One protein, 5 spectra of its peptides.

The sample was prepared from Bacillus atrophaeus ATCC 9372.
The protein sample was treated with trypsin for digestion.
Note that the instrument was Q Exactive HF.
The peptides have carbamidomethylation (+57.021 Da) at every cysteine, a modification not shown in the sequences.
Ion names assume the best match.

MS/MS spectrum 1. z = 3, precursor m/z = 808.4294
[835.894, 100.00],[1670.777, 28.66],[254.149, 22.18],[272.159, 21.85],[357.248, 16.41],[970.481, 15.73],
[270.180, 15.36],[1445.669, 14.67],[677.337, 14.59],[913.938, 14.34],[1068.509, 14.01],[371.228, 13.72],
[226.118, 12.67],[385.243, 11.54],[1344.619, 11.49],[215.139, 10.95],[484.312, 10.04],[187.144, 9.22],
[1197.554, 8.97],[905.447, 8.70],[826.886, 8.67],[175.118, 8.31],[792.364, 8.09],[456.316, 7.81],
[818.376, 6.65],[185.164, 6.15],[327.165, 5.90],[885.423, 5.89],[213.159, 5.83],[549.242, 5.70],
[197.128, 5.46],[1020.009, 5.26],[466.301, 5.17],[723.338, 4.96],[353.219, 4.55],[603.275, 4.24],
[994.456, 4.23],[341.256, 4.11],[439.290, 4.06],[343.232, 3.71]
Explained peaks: 175.12 (y1 +R) | 549.24 (y4 +MQD) | 677.34 (y5 +K) | 792.36 (y6 +D) | 905.45 (y7 +L) | 1068.51 (y8 +Y) | 1197.55 (y9 +E) | 1344.62 (y10 +F) | 1445.67 (y11 +T) | 723.34 (y11 2+) | 1670.78 (y13 +PQ) | 835.89 (y13 2+) | 885.42 (y14 2+ +V) | 913.94 (y15 2+ +G) | 970.48 (y16 2+ +I) | 1020.01 (y17 2+ +V) | 215.14 (b2 +LT) | 272.16 (b3 +G) | 385.24 (b4 +L) | 484.31 (b5 +V) | 826.89 (y13-H2O 2+) | 197.13 (b2-H2O) | 254.15 (b3-H2O) | 466.30 (b5-H2O) | 187.14 (a2) | 357.25 (a4) | 456.32 (a5) | 185.16 (internal LV-CO) | 213.16 (internal LV) | 226.12 (internal PQ) | 270.18 (internal GLV) | 327.17 (internal PQT) | 371.23 (internal TGLV) | 603.28 (internal PQTFE)
Matches:
1. LTGLVIGVPQTFEYLDKMQDR - confident, 99%

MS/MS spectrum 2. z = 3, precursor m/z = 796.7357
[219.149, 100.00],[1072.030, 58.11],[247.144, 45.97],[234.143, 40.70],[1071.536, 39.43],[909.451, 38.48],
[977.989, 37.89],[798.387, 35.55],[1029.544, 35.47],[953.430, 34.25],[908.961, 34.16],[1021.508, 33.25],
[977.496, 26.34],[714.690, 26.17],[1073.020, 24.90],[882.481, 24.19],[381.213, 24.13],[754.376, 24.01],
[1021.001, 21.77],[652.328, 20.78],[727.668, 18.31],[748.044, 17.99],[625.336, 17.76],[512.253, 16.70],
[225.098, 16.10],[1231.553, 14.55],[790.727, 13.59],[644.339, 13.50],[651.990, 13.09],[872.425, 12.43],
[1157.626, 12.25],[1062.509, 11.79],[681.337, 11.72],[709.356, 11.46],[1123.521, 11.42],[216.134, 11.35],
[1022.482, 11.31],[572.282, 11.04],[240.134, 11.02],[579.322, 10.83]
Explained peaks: 234.14 (y2 +SK) | 381.21 (y3 +F) | 512.25 (y4 +M) | 625.34 (y5 +L) | 754.38 (y6 +E) | 882.48 (y7 +K) | 1029.54 (y8 +F) | 1157.63 (y9 +K) | 579.32 (y9 2+) | 908.96 (y15 2+) | 977.50 (y16 2+ +H) | 1021.00 (y17 2+ +S) | 1071.54 (y18 2+ +T) | 714.69 (y18 3+) | 247.14 (b2 +FV) | 572.28 (b5 +TSH) | 872.43 (b8 +SNV) | 1231.55 (b11 +TEE) | 216.13 (y2-H2O) | 1062.51 (y18-H2O 2+) | 219.15 (a2) | 790.73 (precursor-H2O 3+) | 225.10 (internal SH) | 977.99 (y16 2+ 13C) | 1021.51 (y17 2+ 13C) | 1072.03 (y18 2+ 13C)
Matches:
1. FVTSHSNVTEEKFKELMFSK - confident, 99%

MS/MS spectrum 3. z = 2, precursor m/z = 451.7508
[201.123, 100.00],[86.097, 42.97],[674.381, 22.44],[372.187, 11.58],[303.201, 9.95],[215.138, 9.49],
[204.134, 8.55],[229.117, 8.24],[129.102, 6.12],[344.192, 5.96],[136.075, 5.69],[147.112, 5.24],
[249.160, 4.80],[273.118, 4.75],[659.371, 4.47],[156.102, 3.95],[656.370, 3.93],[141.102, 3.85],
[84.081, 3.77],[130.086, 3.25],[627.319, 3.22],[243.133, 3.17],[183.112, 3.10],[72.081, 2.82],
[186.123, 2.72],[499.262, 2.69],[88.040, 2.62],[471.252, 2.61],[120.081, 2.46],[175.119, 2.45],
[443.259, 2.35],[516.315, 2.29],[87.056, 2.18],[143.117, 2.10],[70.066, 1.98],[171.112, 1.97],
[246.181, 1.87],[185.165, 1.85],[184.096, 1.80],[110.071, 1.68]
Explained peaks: 147.11 (y1 +K) | 204.13 (y2 +G) | 303.20 (y3 +V) | 516.32 (y5 +NV) | 674.38 (y7 +GT) | 229.12 (b2 +DI) | 129.10 (y1-H2O) | 130.09 (y1-NH3) | 186.12 (y2-H2O) | 656.37 (y7-H2O) | 88.04 (a1) | 201.12 (a2) | 143.12 (internal IG-CO) | 171.11 (internal IG) | 273.12 (internal GTN) | 372.19 (internal GTNV) | 72.08 (immonium V) | 84.08 (immonium K-NH3) | 86.10 (immonium L/I) | 87.06 (immonium N)
Matches:
1. DIGTNVVGK - confident, 99%

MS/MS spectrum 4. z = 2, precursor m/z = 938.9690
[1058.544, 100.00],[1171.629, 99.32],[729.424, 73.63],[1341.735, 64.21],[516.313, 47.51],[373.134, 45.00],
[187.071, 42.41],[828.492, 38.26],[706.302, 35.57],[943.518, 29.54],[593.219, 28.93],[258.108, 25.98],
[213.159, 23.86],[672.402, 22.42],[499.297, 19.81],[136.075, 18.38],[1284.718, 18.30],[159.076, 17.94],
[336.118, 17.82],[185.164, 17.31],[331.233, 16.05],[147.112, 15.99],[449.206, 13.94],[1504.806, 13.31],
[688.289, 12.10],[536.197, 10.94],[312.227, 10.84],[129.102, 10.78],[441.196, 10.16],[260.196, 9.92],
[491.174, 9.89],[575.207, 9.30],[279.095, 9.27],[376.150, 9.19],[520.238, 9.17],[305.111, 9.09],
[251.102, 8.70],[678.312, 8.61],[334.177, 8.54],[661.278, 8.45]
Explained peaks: 147.11 (y1 +K) | 260.20 (y2 +I) | 331.23 (y3 +A) | 516.31 (y5 +GQ) | 672.40 (y7 +GV) | 729.42 (y8 +G) | 828.49 (y9 +V) | 943.52 (y10 +D) | 1058.54 (y11 +D) | 1171.63 (y12 +I) | 1284.72 (y13 +L) | 1341.74 (y14 +G) | 1504.81 (y15 +Y) | 187.07 (b2 +DA) | 258.11 (b3 +A) | 373.13 (b4 +D) | 536.20 (b5 +Y) | 593.22 (b6 +G) | 706.30 (b7 +L) | 129.10 (y1-H2O) | 575.21 (b6-H2O) | 688.29 (b7-H2O) | 159.08 (a2) | 678.31 (a7) | 251.10 (internal DY-CO) | 279.10 (internal DY) | 334.18 (internal YGL) | 336.12 (internal DYG) | 136.08 (immonium Y)
Matches:
1. DAADYGLIDDVGGVGQAIK - confident, 99%

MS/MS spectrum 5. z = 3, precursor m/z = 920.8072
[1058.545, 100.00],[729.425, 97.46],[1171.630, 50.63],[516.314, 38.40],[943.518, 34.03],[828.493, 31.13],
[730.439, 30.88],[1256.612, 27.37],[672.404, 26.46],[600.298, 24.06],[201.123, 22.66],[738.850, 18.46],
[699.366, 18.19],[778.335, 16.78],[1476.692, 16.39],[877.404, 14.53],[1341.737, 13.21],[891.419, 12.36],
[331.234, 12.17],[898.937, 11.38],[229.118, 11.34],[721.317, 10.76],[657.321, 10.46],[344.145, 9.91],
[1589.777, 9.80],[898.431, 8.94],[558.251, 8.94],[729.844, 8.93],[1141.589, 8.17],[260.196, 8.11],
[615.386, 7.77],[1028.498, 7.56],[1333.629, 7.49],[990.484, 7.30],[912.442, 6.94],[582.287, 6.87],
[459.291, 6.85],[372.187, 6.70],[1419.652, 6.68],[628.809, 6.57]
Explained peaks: 260.20 (y2 +IK) | 331.23 (y3 +A) | 459.29 (y4 +Q) | 516.31 (y5 +G) | 615.39 (y6 +V) | 672.40 (y7 +G) | 729.43 (y8 +G) | 828.49 (y9 +V) | 943.52 (y10 +D) | 1058.55 (y11 +D) | 1171.63 (y12 +I) | 1341.74 (y14 +GL) | 229.12 (b2 +DI) | 600.30 (b6) | 699.37 (b7 +V) | 1141.59 (b12) | 1256.61 (b13 +D) | 628.81 (b13 2+) | 1476.69 (b15 +YG) | 738.85 (b15 2+) | 1589.78 (b16 +L) | 582.29 (b6-H2O) | 729.84 (b15-H2O 2+) | 201.12 (a2) | 344.15 (internal IDD) | 372.19 (internal GTNV)
Matches:
1. DIGTNVVGKDAADYGLIDDVGGVGQAIK - confident, 99%

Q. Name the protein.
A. TepA (BATR1942_06200, A0ABM5LWH2).

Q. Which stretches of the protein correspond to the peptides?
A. LTGLVIGVPQTFEYLDKMQDR (151-171), FVTSHSNVTEEKFKELMFSK (175-194), DIGTNVVGK (200-208), DIGTNVVGKDAADYGLIDDVGGVGQAIK (200-227), DAADYGLIDDVGGVGQAIK (209-227).

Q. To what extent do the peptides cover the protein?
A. Coverage: 69 of 245 residues, 28%.